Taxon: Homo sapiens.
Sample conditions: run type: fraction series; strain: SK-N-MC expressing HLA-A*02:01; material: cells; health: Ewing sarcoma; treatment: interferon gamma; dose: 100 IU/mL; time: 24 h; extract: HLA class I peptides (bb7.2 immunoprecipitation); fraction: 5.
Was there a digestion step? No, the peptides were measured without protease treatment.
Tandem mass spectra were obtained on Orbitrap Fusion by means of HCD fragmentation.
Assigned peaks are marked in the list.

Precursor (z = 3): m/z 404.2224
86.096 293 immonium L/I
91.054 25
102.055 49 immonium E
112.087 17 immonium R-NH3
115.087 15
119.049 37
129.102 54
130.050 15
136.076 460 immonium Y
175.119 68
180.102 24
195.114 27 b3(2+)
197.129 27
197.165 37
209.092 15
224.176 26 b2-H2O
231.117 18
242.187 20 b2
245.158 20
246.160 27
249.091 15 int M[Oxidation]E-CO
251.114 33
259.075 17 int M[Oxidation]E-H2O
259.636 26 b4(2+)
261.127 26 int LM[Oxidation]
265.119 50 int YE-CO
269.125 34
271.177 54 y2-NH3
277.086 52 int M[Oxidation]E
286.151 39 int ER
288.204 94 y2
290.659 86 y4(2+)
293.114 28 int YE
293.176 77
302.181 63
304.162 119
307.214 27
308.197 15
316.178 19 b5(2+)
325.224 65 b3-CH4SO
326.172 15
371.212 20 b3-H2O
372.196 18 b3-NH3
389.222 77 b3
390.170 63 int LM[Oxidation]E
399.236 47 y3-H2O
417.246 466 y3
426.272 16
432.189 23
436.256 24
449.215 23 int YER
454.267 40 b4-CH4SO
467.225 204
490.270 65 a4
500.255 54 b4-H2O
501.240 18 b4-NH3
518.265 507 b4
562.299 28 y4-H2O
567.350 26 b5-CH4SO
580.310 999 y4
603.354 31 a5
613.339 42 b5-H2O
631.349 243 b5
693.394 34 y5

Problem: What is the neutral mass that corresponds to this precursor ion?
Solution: 1209.645 Da; that is (m/z − 1.00728) times 3.

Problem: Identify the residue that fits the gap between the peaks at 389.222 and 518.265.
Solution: Observed 129.043, residue mass 129.043, matched to glutamate (E).

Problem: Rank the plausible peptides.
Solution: KLM[Oxidation]ELYERL (99%)

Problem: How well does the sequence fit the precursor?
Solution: By calculation the m/z is 404.2215, which means an error of +2.2 ppm.

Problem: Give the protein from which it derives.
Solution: ATP-binding cassette sub-family F member 2 (ABCF2, Q9UG63), residues 188 to 196.